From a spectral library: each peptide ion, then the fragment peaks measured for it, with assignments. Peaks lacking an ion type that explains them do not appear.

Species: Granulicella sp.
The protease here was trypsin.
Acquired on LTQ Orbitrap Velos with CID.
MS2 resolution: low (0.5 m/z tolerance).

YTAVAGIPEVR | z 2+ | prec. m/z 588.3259
247.11 4 b2-H2O
265.04 6 b2
274.16 3 y2
318.09 15 b3-H2O
336.16 7 b3
407.21 25 a4
435.17 20 b4
436.22 3 b4 M+1
500.23 89 y4
501.23 21 y4 M+1
506.20 33 b5
507.21 5 b5 M+1
563.23 8 b6
613.33 13 y5
614.41 4 y5 M+1
648.39 8 a7
658.41 11 b7-H2O
659.40 3 b7-H2O M+1
670.38 100 y6
671.35 36 y6 M+1
676.36 28 b7
677.38 10 b7 M+1
741.43 90 y7
742.45 28 y7 M+1
840.53 15 y8
841.54 5 y8 M+1
911.54 21 y9
912.51 9 y9 M+1
Chance of being right: 99%

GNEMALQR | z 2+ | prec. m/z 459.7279
155.08 5 b2-NH3
172.14 12 b2
175.10 13 y1
284.09 12 b3-NH3
301.10 28 b3
303.18 27 y2
374.21 11 y6 2+
399.30 5 y3-NH3
415.11 26 b4-NH3
416.28 70 y3
417.27 8 y3 M+1
432.22 23 b4
433.16 5 b4 M+1
450.65 79 precursor-H2O 2+
485.17 6 b5-H2O
486.20 19 b5-NH3
487.35 100 y4
488.35 13 y4 M+1
503.22 22 b5
504.23 5 b5 M+1
599.34 13 b6-NH3
616.37 13 b6
617.35 4 b6 M+1
618.41 79 y5
619.37 17 y5 M+1
744.40 14 b7
745.48 3 b7 M+1
747.47 36 y6
748.40 16 y6 M+1
Chance of being right: 99%